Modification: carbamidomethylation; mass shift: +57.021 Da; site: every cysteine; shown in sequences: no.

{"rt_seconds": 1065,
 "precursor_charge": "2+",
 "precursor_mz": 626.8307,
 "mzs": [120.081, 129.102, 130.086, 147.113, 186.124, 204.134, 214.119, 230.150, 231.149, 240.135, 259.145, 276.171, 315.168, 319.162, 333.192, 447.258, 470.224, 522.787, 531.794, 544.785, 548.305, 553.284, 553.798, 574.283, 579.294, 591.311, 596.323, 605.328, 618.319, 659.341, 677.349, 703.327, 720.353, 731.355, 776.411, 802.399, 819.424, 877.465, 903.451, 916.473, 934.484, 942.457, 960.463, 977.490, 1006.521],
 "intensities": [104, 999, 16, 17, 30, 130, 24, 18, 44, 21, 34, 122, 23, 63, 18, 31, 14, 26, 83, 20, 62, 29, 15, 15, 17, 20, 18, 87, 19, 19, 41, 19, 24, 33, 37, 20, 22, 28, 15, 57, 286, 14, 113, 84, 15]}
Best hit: [Carbamyl]-FKGTVETKDGK (0.45) / FKGTVETK[Carbamyl]DGK (0.20) / FK[Carbamyl]GTVETKDGK (0.15)
Precursor neutral mass: 1251.647 Da
What each peak is for the first candidate: y1-H2O at 129.10, y2 at 204.13, imm(F) at 120.08, y10++ at 531.79, y3 at 319.16, y5 at 548.31, y6 at 677.35, y7 at 776.41, y4 at 447.26, y2-H2O at 186.12, y8 at 877.47, y10-H2O++ at 522.79, y6-H2O at 659.34, precursor-NH3++ at 618.32, y1 at 147.11, y1-NH3 at 130.09

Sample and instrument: Sample source (organism): Dreissena polymorpha. The digest was prepared with trypsin. The peptides were measured on Q Exactive HF.